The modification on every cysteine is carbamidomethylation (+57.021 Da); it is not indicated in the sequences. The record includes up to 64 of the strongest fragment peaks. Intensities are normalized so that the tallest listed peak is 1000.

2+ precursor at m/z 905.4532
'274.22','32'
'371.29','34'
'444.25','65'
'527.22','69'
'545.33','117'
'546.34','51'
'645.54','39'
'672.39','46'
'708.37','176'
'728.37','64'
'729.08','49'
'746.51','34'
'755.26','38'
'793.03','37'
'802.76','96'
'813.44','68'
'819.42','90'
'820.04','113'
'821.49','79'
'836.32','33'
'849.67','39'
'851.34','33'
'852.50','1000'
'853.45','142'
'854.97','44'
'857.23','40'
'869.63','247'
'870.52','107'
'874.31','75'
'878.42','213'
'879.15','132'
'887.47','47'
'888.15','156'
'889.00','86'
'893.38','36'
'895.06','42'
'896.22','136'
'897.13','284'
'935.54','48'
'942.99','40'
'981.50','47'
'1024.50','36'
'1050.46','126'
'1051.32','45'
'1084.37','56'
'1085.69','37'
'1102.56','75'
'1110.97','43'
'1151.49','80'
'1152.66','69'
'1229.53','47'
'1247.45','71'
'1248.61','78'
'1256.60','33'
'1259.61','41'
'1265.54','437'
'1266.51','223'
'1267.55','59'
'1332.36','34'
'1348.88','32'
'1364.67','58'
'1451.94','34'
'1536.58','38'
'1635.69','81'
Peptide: TAEGSVNTDNLYTGLVR
P(correct): 99%
Other candidates: none in contention
Mods: none | Bond coverage: 11 of 16 | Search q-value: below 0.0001 | Order not shown by the fragments: E3-S5, V6-N7, Y12-T13, G14-L15
Annotation:
y4 444.25
y6 708.37
y7 821.49
y8 935.54
y9 1050.46
y10 1151.49
y12 1364.67
y15^2 819.42
y16^2 854.97
b11 1102.56
b15 1536.58
b16 1635.69
b9-18 857.23
b11-18 1084.37
y5 or b6 545.33
y11 or b12 1265.54
parent-18^2 896.22
y9 isotope 1051.32
y10 isotope 1152.66

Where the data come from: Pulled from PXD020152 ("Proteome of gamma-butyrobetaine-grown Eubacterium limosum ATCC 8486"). Sample from Eubacterium limosum. Recorded for this sample: strain: ATCC 8486; genome: CP019962.1; material: cells; treatment: gamma-butyrobetaine as growth substrate; dose: 50 mM; medium: defined anaerobic low salt medium. Enzyme: trypsin. Measured on Orbitrap Fusion. Fragments were measured at unit resolution, so match them within 0.5 m/z.